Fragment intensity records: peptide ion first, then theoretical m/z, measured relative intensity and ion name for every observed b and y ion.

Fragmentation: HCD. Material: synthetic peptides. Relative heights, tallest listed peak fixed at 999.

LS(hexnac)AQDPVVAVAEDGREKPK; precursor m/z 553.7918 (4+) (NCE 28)
147.113 | 20 <y1>
244.166 | 220 <y2>
320.170 | 20 <y8+++>
433.574 | 30 <y12+++>
475.240 | 20 <b3>
479.751 | 30 <y8++>
498.947 | 20 <y14+++>
564.804 | 400 <y10++>
600.323 | 799 <y11++>
603.655 | 50 <y17+++>
649.857 | 999 <y12++>
699.391 | 30 <y13++>
700.359 | 30 <y18+++>
714.426 | 70 <y6>
718.325 | 80 <b5>
747.917 | 769 <y14++>
805.431 | 460 <y15++>
829.453 | 30 <y7>
869.460 | 220 <y16++>
904.979 | 340 <y17++>
1029.532 | 50 <y9>
1199.638 | 20 <y11>

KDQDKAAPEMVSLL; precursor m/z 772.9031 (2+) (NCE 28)
132.102 | 40 <y1>
244.129 | 130 <b2>
245.186 | 280 <y2>
332.218 | 110 <y3>
372.188 | 40 <b3>
431.286 | 50 <y4>
487.215 | 120 <b4>
492.243 | 100 <b9++>
557.763 | 529 <b10++>
562.327 | 30 <y5>
607.298 | 719 <b11++>
615.310 | 180 <b5>
650.814 | 999 <b12++>
686.347 | 170 <b6>
707.356 | 539 <b13++>
757.384 | 609 <b7>
788.422 | 250 <y7>
859.459 | 50 <y8>
983.479 | 100 <b9>
1058.591 | 30 <y10>
1114.520 | 160 <b10>
1213.588 | 230 <b11>
1300.620 | 80 <b12>
1416.704 | 20 <y13>

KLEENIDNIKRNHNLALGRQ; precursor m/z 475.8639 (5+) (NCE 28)
147.076 | 220 <y1>
237.145 | 60 <y4++>
242.186 | 70 <b2>
360.199 | 460 <y3>
371.229 | 80 <b3>
421.716 | 30 <b7++>
454.757 | 80 <y8++>
473.283 | 709 <y4>
500.271 | 150 <b4>
511.962 | 170 <y13+++>
535.622 | 30 <b13+++>
544.320 | 310 <y5>
550.305 | 999 <y14+++>
573.636 | 220 <b14+++>
587.999 | 270 <y15+++>
589.829 | 40 <y10++>
611.331 | 190 <b15+++>
614.314 | 200 <b5>
626.013 | 100 <y16+++>
635.010 | 150 <b16+++>
653.876 | 50 <y11++>
657.404 | 40 <y6>

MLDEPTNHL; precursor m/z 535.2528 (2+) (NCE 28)
245.132 | 330 <b2>
269.161 | 110 <y2>
291.156 | 30 <y5++>
360.159 | 230 <b3>
383.204 | 70 <y3>
469.733 | 30 <y8++>
484.251 | 40 <y4>
489.201 | 70 <b4>
581.304 | 749 <y5>
710.347 | 170 <y6>
825.374 | 999 <y7>
938.458 | 250 <y8>

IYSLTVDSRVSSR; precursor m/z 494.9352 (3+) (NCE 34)
175.119 | 70 <y1>
277.155 | 60 <b2>
346.196 | 330 <y6++>
349.183 | 10 <y3>
364.187 | 20 <b3>
403.709 | 20 <y7++>
448.251 | 20 <y4>
453.244 | 20 <y8++>
503.767 | 140 <y9++>
560.309 | 110 <y10++>
603.826 | 999 <y11++>
685.357 | 380 <y12++>

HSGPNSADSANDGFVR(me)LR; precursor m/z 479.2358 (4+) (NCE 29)
175.119 | 50 <y1>
225.098 | 50 <b2>
282.120 | 160 <b3>
288.203 | 10 <y2>
290.627 | 90 <b6++>
379.172 | 40 <b4>
381.243 | 490 <y6++>
438.756 | 50 <y7++>
493.215 | 190 <b5>
495.778 | 220 <y8++>
531.296 | 200 <y9++>
574.812 | 599 <y10++>
580.247 | 210 <b6>
632.326 | 999 <y11++>
651.284 | 20 <b7>
667.844 | 150 <y12++>
711.360 | 40 <y13++>
766.311 | 20 <b8>

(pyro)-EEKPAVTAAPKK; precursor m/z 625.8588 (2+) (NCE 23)
147.113 | 350 <y1>
369.177 | 190 <b3>
372.261 | 340 <y3>
441.774 | 110 <y9++>
443.298 | 70 <y4>
466.230 | 60 <b4>
505.821 | 170 <y10++>
514.335 | 90 <y5>
537.267 | 90 <b5>
615.382 | 430 <y6>
636.335 | 460 <b6>
714.451 | 120 <y7>
737.383 | 60 <b7>
785.488 | 80 <y8>
808.420 | 80 <b8>
879.457 | 350 <b9>
882.541 | 999 <y9>
1104.605 | 290 <b11>

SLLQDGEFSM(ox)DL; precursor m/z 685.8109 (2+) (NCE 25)
132.102 | 410 <y1>
201.123 | 989 <b2>
247.129 | 999 <y2>
314.207 | 559 <b3>
394.164 | 490 <y3>
442.266 | 340 <b4>
481.196 | 759 <y4>
557.293 | 340 <b5>
628.265 | 779 <y5>
743.357 | 529 <b7>
814.329 | 190 <y7>
890.425 | 440 <b8>
929.356 | 300 <y8>
977.457 | 170 <b9>
1057.414 | 290 <y9>
1170.498 | 140 <y10>
1239.520 | 420 <b11>

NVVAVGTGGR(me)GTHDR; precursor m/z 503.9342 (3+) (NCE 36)
175.119 | 290 <y1>
214.119 | 280 <b2>
290.146 | 20 <y2>
313.187 | 90 <b3>
384.224 | 30 <b4>
427.205 | 20 <y3>
435.220 | 20 <y8++>
485.744 | 30 <y9++>
514.255 | 240 <y10++>
563.789 | 240 <y11++>
585.274 | 60 <y5>
599.308 | 629 <y12++>
648.842 | 999 <y13++>
698.383 | 20 <b8>

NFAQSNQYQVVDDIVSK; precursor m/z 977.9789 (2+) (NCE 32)
147.113 | 330 <y1>
234.145 | 599 <y2>
262.119 | 999 <b2>
333.156 | 609 <b3>
333.213 | 440 <y3>
548.246 | 100 <b5>
561.324 | 330 <y5>
676.351 | 519 <y6>
775.420 | 529 <y7>
790.348 | 170 <b7>
874.488 | 320 <y8>
953.411 | 120 <b8>
1002.547 | 290 <y9>
1165.610 | 559 <y10>
1293.668 | 130 <y11>
1407.711 | 180 <y12>
1494.743 | 360 <y13>

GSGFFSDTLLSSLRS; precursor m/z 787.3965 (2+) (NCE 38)
145.061 | 110 <b2>
202.082 | 100 <b3>
262.151 | 130 <y2>
349.151 | 170 <b4>
375.235 | 140 <y3>
462.267 | 350 <y4>
496.219 | 30 <b5>
549.299 | 699 <y5>
662.383 | 609 <y6>
775.467 | 310 <y7>
876.515 | 669 <y8>
991.542 | 450 <y9>
1078.574 | 999 <y10>
1225.642 | 679 <y11>
1372.711 | 30 <y12>
1429.732 | 30 <y13>

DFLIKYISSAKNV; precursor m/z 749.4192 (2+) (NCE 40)
118.086 | 20 <y1>
232.129 | 90 <y2>
263.103 | 999 <b2>
303.166 | 10 <y6++>
360.224 | 90 <y3>
376.187 | 569 <b3>
431.261 | 30 <y4>
489.271 | 80 <b4>
605.325 | 40 <y6>
718.409 | 20 <y7>
780.429 | 80 <b6>
881.473 | 20 <y8>
893.513 | 30 <b7>
1009.568 | 20 <y9>